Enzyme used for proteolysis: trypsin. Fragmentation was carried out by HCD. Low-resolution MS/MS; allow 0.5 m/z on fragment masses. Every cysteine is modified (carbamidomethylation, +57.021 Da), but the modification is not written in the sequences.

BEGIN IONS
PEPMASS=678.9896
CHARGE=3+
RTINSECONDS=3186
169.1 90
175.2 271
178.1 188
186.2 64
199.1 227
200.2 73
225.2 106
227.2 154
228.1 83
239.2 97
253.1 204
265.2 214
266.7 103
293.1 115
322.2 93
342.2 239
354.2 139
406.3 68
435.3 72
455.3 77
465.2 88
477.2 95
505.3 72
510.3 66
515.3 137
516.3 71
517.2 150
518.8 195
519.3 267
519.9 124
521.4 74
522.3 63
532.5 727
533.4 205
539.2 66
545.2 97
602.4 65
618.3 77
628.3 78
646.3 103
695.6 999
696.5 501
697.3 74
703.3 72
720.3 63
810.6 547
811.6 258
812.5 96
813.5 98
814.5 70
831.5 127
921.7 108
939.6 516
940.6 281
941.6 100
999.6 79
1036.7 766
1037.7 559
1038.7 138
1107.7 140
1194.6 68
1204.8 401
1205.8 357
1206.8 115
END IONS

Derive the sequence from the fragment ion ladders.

The neutral mass of the precursor (m/z 678.9896, 3+) is 2033.947 Da.

y ladder, starting at 19.018 for water plus a proton, read from the C-terminus:
y1 175.2: +156.2 = R
y2 322.2: +147.0 = F
y3 435.3: +113.1 = L/I
y4 532.5: +97.2 = P
y5 695.6: +163.1 = Y
y6 810.6: +115.0 = D
y7 939.6: +129.0 = E
y8 1036.7: +97.1 = P
y9 1107.7: +71.0 = A
y10 1204.8: +97.1 = P
Delta (MH+ - last y): 830.2 = an unassigned stretch

b ladder as read from the N-terminus, with a proton (1.007) as the base:
b2 293.1: +292.1 = tentatively E + Y, order unknown
b? 646.3: +353.2 = an unassigned stretch
b? 703.3: +57.0 = G
b? 831.5: +128.2 = K/Q
b? 999.6: +168.1 = tentatively A + P, order unknown

From these steps alone: {292.1}{353.2}G(K/Q)PAPEDYPLFR. L stands for leucine or isoleucine, which have the same mass.

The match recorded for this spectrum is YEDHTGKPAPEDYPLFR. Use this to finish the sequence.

Gap 292.1 -> YE (292.106)
Gap 353.2 -> DHT (353.134)
The peptide's calculated mass is 2033.948 Da.

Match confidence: 99%
Fragment matches: {"175.2": "y1", "265.2": "a2", "293.1": "b2", "322.2": "y2", "435.3": "y3", "518.8": "y8++", "532.5": "y4", "533.4": "y4 13C", "628.3": "b5-H2O", "646.3": "b5", "695.6": "y5", "696.5": "y5 13C", "703.3": "b6", "810.6": "y6", "811.6": "y6 13C", "813.5": "b7-H2O", "831.5": "b7", "939.6": "y7", "940.6": "y7 13C", "999.6": "b9", "1036.7": "y8", "1037.7": "y8 13C", "1107.7": "y9", "1204.8": "y10", "1205.8": "y10 13C"}